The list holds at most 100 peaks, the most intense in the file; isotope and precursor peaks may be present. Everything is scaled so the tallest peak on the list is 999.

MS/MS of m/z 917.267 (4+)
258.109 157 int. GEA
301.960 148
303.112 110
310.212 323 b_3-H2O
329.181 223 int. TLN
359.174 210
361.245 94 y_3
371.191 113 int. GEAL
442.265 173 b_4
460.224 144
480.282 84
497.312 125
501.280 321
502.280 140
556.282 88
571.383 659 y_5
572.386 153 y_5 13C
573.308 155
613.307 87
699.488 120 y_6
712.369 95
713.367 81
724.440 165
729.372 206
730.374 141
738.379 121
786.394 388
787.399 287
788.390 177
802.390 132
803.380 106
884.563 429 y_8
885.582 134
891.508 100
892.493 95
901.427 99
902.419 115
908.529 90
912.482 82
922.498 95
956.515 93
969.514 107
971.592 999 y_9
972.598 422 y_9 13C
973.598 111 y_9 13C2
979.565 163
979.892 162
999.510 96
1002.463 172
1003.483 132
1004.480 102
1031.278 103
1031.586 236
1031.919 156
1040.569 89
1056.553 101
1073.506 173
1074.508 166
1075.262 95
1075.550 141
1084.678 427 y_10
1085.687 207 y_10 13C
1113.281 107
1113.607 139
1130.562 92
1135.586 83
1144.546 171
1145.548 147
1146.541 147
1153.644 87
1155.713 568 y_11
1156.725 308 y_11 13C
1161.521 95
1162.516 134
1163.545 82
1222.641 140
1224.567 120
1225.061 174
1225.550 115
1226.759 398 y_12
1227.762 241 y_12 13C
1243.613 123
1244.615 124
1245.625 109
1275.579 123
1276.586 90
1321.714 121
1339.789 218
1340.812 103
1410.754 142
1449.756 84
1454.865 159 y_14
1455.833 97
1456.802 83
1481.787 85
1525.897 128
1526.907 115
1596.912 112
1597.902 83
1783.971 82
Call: ITLNM(ox)GVGEALADKKVLENAAGDLAAISGQKPLITK
Confidence: probable
Modifications: oxidation on M5 | Molecular formula: C160H277N43O52S | Monoisotopic mass: 3665.0073 Da | Explained intensity: 38% | Precursor neutral mass: 3665.039 Da | Residues the ladder does not order: I1-N4, M5-G22, D23-L24, G29-Q30, P32-L33, I34-K36

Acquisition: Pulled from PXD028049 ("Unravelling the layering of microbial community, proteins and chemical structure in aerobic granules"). Experimental condition: organism: microbial community (aerobic granular sludge); extract: cation exchange resin layer extraction, protein. Cleavage enzyme: trypsin. The measurements were made on Q Exactive HF.